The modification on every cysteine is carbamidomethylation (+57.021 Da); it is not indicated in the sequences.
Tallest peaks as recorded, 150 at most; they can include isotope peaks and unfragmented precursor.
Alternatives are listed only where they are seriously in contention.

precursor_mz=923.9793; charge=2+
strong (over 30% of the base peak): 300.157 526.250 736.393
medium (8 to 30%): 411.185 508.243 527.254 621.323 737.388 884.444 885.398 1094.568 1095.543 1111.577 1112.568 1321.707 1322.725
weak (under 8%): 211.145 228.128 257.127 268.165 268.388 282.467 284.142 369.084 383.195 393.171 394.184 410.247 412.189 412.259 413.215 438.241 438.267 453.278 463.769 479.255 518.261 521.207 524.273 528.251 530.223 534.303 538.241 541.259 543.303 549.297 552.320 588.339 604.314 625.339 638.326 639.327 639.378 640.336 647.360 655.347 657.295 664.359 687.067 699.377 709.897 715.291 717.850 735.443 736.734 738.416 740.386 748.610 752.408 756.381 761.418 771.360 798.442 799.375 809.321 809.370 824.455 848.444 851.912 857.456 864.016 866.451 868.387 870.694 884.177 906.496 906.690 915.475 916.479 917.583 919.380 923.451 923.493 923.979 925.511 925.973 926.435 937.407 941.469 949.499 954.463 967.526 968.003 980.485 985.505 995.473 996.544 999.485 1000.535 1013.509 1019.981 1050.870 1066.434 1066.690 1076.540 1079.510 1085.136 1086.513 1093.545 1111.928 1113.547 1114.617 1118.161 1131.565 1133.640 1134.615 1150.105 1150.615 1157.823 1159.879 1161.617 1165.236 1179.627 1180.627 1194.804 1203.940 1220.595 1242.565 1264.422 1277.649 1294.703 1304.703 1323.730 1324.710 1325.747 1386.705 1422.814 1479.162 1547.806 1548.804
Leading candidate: LLTQDQGQGGIPLPEPSP 90%
Mods: none; Error: -1.7 ppm; Bond coverage: 8 of 17; Measured neutral mass: 1845.944 Da
Interpreted peaks: int IP at 211.145, int GIP at 268.165, y3 at 300.157, y4-H2O at 411.185, y4-H2O M+1 at 412.189, b4-H2O at 438.267, y5-H2O at 508.243, y5 at 526.250, y5 M+1 at 527.254, y6-H2O at 621.323, y6 at 639.327, y6 M+1 at 640.336, b6 at 699.377, y7 at 736.393, b7 at 756.381, b8-H2O at 866.451, b8 at 884.444, y9 at 906.496, parent-NH3++ at 915.475, parent++ at 923.979, b9 at 941.469, b10-H2O at 980.485, b11-H2O at 1093.545, b11-NH3 at 1094.568, b11 at 1111.577, y12-NH3 at 1131.565, b13-NH3 at 1304.703, b13 at 1321.707, b15 at 1547.806, b15 M+1 at 1548.804

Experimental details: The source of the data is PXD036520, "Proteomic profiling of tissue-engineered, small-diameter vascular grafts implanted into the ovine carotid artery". Taxonomy: Ovis aries. Proteins were cut into peptides with trypsin. The spectra were recorded on timsTOF Pro.